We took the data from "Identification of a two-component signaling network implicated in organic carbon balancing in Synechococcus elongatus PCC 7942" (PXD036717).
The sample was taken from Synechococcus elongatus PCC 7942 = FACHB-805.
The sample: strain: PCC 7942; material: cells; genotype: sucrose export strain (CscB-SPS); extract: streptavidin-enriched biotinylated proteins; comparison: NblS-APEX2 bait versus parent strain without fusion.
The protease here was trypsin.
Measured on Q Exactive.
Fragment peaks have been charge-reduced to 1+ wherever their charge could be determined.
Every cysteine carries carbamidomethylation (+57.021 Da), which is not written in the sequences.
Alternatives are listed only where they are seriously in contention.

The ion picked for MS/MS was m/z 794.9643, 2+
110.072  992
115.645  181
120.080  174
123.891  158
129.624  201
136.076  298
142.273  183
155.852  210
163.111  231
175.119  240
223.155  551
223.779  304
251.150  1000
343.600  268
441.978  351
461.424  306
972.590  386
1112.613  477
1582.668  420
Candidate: HLILPEVGLEGQKR - 0.90
Error: +2.7 ppm
Share of listed intensity explained: 53%
Cleavages seen: 4 of 13
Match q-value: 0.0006
Precursor neutral mass: 1587.914 Da
Order not shown by the fragments: H1-L2, P5-L9, E10-K13
Labelled peaks:
immonium H: 110.072
y1: 175.119
a2: 223.155
b2: 251.150
b9: 972.590
y10: 1112.613